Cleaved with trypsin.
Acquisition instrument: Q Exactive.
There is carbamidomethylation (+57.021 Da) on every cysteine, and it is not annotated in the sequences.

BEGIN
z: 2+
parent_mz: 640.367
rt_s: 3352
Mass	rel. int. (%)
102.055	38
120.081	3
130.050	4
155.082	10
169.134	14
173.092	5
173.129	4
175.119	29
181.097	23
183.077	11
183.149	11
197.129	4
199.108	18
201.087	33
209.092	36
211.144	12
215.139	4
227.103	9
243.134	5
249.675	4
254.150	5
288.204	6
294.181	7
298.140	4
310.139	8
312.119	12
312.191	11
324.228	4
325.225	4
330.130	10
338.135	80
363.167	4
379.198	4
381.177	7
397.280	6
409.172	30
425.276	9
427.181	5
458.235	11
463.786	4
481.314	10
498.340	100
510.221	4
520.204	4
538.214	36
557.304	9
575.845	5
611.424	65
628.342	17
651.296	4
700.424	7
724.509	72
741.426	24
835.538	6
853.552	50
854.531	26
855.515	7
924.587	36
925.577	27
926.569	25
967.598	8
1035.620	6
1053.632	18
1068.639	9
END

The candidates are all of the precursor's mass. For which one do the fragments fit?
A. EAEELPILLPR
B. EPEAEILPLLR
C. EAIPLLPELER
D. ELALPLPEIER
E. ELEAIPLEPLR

(B)

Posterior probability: 99%
Assignments:
175.119 → y1+
288.204 → y2+
498.340 → y4+
611.424 → y5+
724.509 → y6+
853.552 → y7+
924.587 → y8+
1053.632 → y9+
575.845 → y10++
227.103 → b2+
427.181 → b4+
481.314 → y4-NH3+
835.538 → y7-H2O+
1035.620 → y9-H2O+
209.092 → b2-H2O+
338.135 → b3-H2O+
409.172 → b4-H2O+
538.214 → b5-H2O+
651.296 → b6-H2O+
102.055 → a1+
199.108 → a2+
173.092 → internal EA-CO
183.077 → internal EA-H2O
201.087 → internal EA
215.139 → internal EI-CO
243.134 → internal EI
298.140 → internal PEA
312.119 → internal EAE-H2O
324.228 → internal ILP
330.130 → internal EAE
Likely co-fragmented peptide: LPTLLLAVGPER [z=2] - b2+ 211.144, b3+ 312.191, b4+ 425.276, y4+ 458.235, y5+ 557.304, y6+ 628.342, y7+ 741.426, y9+ 967.598, y10+ 1068.639